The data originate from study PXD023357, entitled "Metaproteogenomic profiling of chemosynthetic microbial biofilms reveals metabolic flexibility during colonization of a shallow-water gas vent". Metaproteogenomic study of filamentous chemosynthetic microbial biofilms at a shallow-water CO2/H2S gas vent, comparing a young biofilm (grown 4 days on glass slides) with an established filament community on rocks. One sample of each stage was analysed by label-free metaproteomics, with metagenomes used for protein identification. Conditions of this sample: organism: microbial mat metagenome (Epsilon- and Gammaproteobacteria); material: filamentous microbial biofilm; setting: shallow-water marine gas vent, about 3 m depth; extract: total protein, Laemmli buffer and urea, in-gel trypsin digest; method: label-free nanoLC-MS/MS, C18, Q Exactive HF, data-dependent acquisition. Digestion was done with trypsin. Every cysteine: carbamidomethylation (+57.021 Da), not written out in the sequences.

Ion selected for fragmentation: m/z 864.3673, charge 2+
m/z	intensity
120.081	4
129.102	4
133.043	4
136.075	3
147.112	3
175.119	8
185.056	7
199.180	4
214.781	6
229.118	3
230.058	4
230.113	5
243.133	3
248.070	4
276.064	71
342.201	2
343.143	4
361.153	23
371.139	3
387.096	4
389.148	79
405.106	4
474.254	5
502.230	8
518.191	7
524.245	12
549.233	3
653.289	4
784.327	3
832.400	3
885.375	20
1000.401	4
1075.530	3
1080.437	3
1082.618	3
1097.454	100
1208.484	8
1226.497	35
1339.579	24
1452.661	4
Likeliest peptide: CDILEPDTMQ(+0.98)GYER [99%]
Chemical formula: C71H110N18O28S2 | Monoisotopic mass: 1726.7178 Da | Precursor mass error: +1.3 ppm | Share of listed intensity explained: 86% | Order not fixed by the main ion series: C1-D2, G11-E13
Fragment matches:
a1	133.043
imm. Y	136.075
y1	175.119
internal-DI	229.118
internal-LE	243.133
a2	248.070
b2	276.064
internal-DIL	342.201
a3	361.153
b3-H2O	371.139
b3	389.148
b4	502.230
y4	524.245
y9(2+)	549.233
y5	653.289
y6	784.327
y7	885.375
y8	1000.401
y9-NH3	1080.437
y9	1097.454
y10-H2O	1208.484
y10	1226.497
y11	1339.579
y12	1452.661